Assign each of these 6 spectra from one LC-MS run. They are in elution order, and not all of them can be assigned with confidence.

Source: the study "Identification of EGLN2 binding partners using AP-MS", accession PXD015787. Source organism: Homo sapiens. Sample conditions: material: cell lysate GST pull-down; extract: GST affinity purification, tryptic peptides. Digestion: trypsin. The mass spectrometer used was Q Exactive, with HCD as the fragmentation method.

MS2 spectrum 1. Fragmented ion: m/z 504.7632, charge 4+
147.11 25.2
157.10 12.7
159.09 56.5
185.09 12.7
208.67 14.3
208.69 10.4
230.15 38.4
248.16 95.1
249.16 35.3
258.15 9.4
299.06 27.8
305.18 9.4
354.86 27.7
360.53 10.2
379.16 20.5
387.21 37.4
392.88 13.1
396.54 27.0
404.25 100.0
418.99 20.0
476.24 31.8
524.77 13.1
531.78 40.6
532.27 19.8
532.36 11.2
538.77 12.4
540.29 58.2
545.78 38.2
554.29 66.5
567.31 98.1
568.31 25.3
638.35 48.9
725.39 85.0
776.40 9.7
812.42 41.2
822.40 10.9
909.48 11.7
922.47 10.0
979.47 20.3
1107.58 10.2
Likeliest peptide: K[Carbamidomethyl]GVHQKEGWPSSAYGVTK
Probability correct: 10%
Other candidates: KGVHQK[Carbamidomethyl]EGWPSSAYGVTK, probability 10%; [Carbamidomethyl]-KGVHQKEGWPSSAYGVTK, probability 5%; KGVH[Carbamidomethyl]QKEGWPSSAYGVTK, probability 5%; anything else, probability 70%
Fragment assignments for the first candidate:
* 147.11 = y(1)
* 157.10 = internal-GV
* 159.09 = immonium W
* 185.09 = internal-PS
* 230.15 = y(2)-H2O
* 248.16 = y(2)
* 258.15 = internal-KE
* 379.16 = internal-SAYG
* 404.25 = y(4)
* 545.78 = b(9)-NH3++
* 554.29 = b(9)++
* 567.31 = y(5)
* 638.35 = y(6)
* 725.39 = y(7)
* 812.42 = y(8)
* 1107.58 = b(9)

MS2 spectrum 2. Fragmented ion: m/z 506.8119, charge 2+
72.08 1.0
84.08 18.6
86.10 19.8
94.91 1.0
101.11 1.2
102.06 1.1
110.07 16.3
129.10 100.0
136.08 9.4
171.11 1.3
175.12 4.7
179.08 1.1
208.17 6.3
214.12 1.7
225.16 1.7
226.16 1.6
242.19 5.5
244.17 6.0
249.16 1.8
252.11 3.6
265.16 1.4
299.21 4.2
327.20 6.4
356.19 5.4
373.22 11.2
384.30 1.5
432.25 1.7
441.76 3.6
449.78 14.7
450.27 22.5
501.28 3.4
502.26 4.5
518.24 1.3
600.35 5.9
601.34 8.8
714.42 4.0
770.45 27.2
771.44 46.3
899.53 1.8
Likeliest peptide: IKGLVQ[Deamidated]PTR
Probability correct: 98%
Fragment assignments:
* 72.08 = immonium V
* 84.08 = immonium K-NH3
* 86.10 = immonium L/I
* 101.11 = immonium K
* 175.12 = y(1)
* 225.16 = b(2)-NH3
* 242.19 = b(2)
* 299.21 = b(3)
* 356.19 = y(3)-NH3
* 373.22 = y(3)
* 441.76 = y(8)-NH3++
* 450.27 = y(8)++
* 502.26 = y(4)
* 601.34 = y(5)
* 714.42 = y(6)
* 771.44 = y(7)
* 899.53 = y(8)

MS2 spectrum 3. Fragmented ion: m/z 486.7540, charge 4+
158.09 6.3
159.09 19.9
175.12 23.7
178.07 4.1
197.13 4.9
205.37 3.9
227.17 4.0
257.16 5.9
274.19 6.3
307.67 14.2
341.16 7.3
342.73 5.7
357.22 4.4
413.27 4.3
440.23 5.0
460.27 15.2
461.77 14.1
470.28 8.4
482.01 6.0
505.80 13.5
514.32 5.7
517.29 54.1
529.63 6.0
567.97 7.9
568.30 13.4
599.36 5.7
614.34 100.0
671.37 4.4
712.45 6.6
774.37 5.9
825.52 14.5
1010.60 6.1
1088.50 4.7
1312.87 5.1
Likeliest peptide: [Carbamidomethyl]-KGDKILLNAC[Carbamidomethyl]C[Carbamidomethyl]PGWVR
Probability correct: 45%
Other candidates: K[Carbamidomethyl]GDKILLNAC[Carbamidomethyl]C[Carbamidomethyl]PGWVR, probability 10%; KGDK[Carbamidomethyl]ILLNAC[Carbamidomethyl]C[Carbamidomethyl]PGWVR, probability 10%; KGD[Carbamidomethyl]KILLNAC[Carbamidomethyl]C[Carbamidomethyl]PGWVR, probability 5%; anything else, probability 30%
Fragment assignments for the first candidate:
* 158.09 = y(1)-NH3
* 159.09 = immonium W
* 175.12 = y(1)
* 227.17 = internal-IL
* 257.16 = y(2)-NH3
* 274.19 = y(2)
* 307.67 = y(5)++
* 341.16 = internal-PGW
* 413.27 = b(7)++
* 460.27 = y(3)
* 461.77 = b(8)-NH3++
* 470.28 = b(8)++
* 505.80 = b(9)++
* 517.29 = y(4)
* 599.36 = b(5)
* 614.34 = y(5)
* 774.37 = y(6)
* 825.52 = b(7)
* 1010.60 = b(9)

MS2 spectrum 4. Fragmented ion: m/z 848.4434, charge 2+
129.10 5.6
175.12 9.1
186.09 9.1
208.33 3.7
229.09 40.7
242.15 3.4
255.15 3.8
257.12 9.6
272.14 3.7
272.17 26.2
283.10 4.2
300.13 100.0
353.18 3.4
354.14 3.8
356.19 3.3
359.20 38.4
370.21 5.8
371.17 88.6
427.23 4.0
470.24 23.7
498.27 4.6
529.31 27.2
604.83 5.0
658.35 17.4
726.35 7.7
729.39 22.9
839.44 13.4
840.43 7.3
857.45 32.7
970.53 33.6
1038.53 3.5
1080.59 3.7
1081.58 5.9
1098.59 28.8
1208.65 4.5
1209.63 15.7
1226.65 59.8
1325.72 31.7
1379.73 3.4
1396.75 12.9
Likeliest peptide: [Carbamyl]-GQAAVQQLQAEGLSPR
Probability correct: 85%
Other candidates: anything else, probability 15%
Fragment assignments:
* 175.12 = y(1)
* 229.09 = b(2)
* 242.15 = internal-QL
* 255.15 = y(2)-NH3
* 257.12 = internal-QQ
* 272.14 = a(3)
* 272.17 = y(2)
* 283.10 = b(3)-NH3
* 300.13 = b(3)
* 354.14 = b(4)-NH3
* 356.19 = internal-VQQ
* 359.20 = y(3)
* 370.21 = internal-QQL
* 371.17 = b(4)
* 427.23 = internal-AVQQ
* 470.24 = b(5)
* 498.27 = internal-QQLQ
* 529.31 = y(5)
* 604.83 = y(11)-H2O++
* 658.35 = y(6)
* 726.35 = b(7)
* 729.39 = y(7)
* 839.44 = b(8)
* 840.43 = y(8)-NH3
* 857.45 = y(8)
* 970.53 = y(9)
* 1038.53 = b(10)
* 1080.59 = y(10)-H2O
* 1098.59 = y(10)
* 1208.65 = y(11)-H2O
* 1209.63 = y(11)-NH3
* 1226.65 = y(11)
* 1325.72 = y(12)
* 1379.73 = y(13)-NH3
* 1396.75 = y(13)

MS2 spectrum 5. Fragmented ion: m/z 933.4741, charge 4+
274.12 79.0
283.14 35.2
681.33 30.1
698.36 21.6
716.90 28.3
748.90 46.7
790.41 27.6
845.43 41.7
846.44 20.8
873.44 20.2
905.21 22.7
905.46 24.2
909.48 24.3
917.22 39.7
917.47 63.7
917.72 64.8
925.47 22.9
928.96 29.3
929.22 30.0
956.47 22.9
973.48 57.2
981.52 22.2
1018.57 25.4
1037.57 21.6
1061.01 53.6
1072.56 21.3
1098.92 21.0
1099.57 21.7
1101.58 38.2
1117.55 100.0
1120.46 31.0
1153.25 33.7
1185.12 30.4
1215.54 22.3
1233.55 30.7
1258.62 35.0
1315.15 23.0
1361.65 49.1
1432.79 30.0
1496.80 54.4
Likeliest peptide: LC[Carbamidomethyl]YSSDHEKLKPQYLEELPGQLKQFSM[Oxidation]FLGK via the M+1 peak
Probability correct: 90%
Fragment assignments:
* 274.12 = b(2)
* 283.14 = internal-PGQ
* 681.33 = b(11)++
* 698.36 = y(6)
* 716.90 = y(13)-CH4SO++
* 748.90 = y(13)++
* 790.41 = y(20)+++
* 845.43 = y(7)
* 909.48 = y(8)-CH4SO
* 917.22 = prec-CH4SO++++
* 917.47 = prec-CH4SO++++ iso1
* 917.72 = prec-CH4SO++++ iso2
* 925.47 = y(16)-H2O++
* 928.96 = prec-NH3++++
* 929.22 = prec-NH3++++ iso1
* 956.47 = y(8)-NH3
* 973.48 = y(8)
* 1037.57 = y(9)-CH4SO
* 1061.01 = b(17)++
* 1072.56 = y(18)++
* 1101.58 = y(9)
* 1117.55 = b(18)++
* 1185.12 = y(20)++
* 1215.54 = b(10)-H2O
* 1233.55 = b(10)
* 1258.62 = b(21)++
* 1315.15 = b(22)++
* 1361.65 = b(11)
* 1432.79 = y(13)-CH4SO
* 1496.80 = y(13)

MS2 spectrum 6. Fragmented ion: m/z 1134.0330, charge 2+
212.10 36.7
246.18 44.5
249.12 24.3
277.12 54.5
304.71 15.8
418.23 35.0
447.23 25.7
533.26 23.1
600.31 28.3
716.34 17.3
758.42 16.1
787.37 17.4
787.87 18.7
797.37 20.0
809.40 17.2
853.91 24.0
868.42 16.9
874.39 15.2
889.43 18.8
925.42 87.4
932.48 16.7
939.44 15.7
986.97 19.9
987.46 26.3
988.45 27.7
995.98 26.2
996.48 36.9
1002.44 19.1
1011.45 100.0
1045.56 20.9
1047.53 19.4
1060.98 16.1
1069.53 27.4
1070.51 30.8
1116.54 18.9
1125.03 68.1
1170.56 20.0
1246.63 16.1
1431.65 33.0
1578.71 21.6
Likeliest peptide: no confident match